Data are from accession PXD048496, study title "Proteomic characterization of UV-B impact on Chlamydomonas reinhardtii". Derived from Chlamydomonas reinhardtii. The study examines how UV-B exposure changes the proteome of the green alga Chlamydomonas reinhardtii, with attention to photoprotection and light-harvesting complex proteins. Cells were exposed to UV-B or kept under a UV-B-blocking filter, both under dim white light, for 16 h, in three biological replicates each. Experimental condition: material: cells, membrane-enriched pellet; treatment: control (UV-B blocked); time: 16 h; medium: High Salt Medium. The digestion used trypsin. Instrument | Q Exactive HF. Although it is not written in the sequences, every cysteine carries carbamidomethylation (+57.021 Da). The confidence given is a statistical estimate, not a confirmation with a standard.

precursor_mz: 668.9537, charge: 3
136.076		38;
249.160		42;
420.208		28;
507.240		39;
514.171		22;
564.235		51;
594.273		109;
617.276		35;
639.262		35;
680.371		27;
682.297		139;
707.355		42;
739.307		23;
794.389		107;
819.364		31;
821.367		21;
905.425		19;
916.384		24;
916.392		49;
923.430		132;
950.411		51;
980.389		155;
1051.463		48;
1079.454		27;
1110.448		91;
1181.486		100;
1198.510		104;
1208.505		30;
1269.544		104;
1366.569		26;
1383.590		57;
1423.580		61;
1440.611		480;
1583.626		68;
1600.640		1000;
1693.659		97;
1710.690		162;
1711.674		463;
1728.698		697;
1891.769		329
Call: IYQCGNAACERPSCYR 99%
Theoretical neutral mass: 2003.8400 Da | Precursor error: -0.4 ppm | Backbone bonds with an ion: 9 of 15 | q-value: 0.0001 | Protein match: Elongation factor Tu, chloroplastic (CHLRE_02g098450v5, A8I232) | Protein positions: 81-96 | Taxon: Chlamydomonas reinhardtii
Ions assigned: 682.297 -> y(5) | 564.235 -> y(8) 2+ | 1198.510 -> y(9) | 1269.544 -> y(10) | 1383.590 -> y(11) | 1440.611 -> y(12) | 1600.640 -> y(13) | 1728.698 -> y(14) | 1891.769 -> y(15) | 821.367 -> y(6)-NH3 | 950.411 -> y(7)-NH3 | 1110.448 -> y(8)-NH3 | 1181.486 -> y(9)-NH3 | 1366.569 -> y(11)-NH3 | 1423.580 -> y(12)-NH3 | 1583.626 -> y(13)-NH3 | 1710.690 -> y(14)-H2O | 1711.674 -> y(14)-NH3 | 249.160 -> a(2) | 136.076 -> immonium Y